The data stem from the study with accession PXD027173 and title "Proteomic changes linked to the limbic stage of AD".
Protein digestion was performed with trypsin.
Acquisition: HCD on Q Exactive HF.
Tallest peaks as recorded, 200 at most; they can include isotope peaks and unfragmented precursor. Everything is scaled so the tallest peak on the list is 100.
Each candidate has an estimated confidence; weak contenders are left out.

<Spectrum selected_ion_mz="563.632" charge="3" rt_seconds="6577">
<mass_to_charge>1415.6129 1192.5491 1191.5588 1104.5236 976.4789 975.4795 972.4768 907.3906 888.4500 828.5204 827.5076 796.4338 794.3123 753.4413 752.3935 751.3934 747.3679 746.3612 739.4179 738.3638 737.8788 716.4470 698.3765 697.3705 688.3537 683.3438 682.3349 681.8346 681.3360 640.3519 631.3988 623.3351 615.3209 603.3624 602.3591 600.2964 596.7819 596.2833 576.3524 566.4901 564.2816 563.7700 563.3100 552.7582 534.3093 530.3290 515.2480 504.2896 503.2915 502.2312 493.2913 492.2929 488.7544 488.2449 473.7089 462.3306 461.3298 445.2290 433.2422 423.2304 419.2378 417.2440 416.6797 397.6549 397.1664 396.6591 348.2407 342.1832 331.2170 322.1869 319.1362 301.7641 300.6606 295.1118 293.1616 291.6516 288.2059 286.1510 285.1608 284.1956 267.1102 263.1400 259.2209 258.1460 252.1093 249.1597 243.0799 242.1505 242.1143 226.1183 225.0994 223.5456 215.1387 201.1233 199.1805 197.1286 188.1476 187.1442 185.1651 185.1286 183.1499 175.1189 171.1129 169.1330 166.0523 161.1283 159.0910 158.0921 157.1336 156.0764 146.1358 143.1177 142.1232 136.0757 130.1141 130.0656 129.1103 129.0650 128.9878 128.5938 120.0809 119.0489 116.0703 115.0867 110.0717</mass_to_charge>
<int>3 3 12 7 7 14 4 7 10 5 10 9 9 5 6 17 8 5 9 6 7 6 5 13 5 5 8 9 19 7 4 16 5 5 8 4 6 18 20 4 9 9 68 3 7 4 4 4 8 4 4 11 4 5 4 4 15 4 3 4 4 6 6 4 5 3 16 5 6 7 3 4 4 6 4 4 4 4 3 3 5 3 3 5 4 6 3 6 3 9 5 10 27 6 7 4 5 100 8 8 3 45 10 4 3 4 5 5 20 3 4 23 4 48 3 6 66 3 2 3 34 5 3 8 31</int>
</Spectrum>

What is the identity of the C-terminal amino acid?
Arginine, written R.

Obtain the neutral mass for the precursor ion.
1687.874 Da, where the mass equals 3 times (m/z − 1.00728).

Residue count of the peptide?
15 residues.

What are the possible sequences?
TLLGISESHQMGIFR (confidence 99%)

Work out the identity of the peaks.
{"175.1189": "y1+", "322.1869": "y2+", "492.2929": "y4+", "623.3351": "y5+", "751.3934": "y6+", "888.4500": "y7+", "975.4795": "y8+", "488.2449": "y8++", "1104.5236": "y9+", "1191.5588": "y10+", "596.2833": "y10++", "681.3360": "y12++", "737.8788": "y13++", "215.1387": "b2+", "158.0921": "y1-NH3+", "197.1286": "b2-H2O+", "187.1442": "a2+", "258.1460": "GIS internal", "284.1956": "LLG internal", "397.1664": "HQM internal", "110.0717": "immonium H", "120.0809": "immonium F", "188.1476": "a2+ isotope", "493.2913": "y4+ isotope", "596.7819": "y10++ isotope", "681.8346": "y12++ isotope", "682.3349": "y12++ 2nd isotope", "752.3935": "y6+ isotope", "976.4789": "y8+ isotope"}

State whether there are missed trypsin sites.
Zero missed sites.